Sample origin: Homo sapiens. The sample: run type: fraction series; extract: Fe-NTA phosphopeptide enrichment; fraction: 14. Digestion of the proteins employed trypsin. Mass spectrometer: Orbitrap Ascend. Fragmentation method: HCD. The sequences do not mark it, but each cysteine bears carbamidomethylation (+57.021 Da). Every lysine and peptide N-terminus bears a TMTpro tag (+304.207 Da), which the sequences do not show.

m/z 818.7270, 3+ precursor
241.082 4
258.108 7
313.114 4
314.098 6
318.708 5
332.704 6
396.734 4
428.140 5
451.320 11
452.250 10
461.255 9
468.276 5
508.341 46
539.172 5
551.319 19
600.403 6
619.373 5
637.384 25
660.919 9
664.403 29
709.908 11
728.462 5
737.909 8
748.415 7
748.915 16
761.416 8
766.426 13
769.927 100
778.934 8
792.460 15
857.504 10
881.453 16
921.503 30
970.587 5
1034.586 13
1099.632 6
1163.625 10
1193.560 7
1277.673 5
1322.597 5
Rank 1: M(ox)VIQEIENS(ph)EDEEGK, probability 0.99
Formula: C87[13C]14H167N20[15N]4O41PS; Calculated monoisotopic mass: 2453.1530 Da; Mass error: +2.5 ppm; Matched intensity: 59%; Cleavages seen: 13 of 14; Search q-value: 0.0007; Order not fixed by the main ion series: S9-E10
Fragment matches: 508.341 is y(2); 921.503 is b(5); 664.403 is b(3); 637.384 is y(3); 551.319 is b(2); 881.453 is y(5); 792.460 is b(4); 1034.586 is b(6); 766.426 is y(4); 451.320 is y(1); 452.250 is b(1); 1163.625 is b(7); 857.504 is b(5)-CH4SO; 258.108 is QE internal; 748.415 is y(4)-H2O; 1193.560 is y(8)-H3PO4; 600.403 is b(3)-CH4SO; 1099.632 is b(7)-CH4SO; 728.462 is b(4)-CH4SO; 1277.673 is b(8); 619.373 is y(3)-H2O; 970.587 is b(6)-CH4SO; 1322.597 is y(9)-H3PO4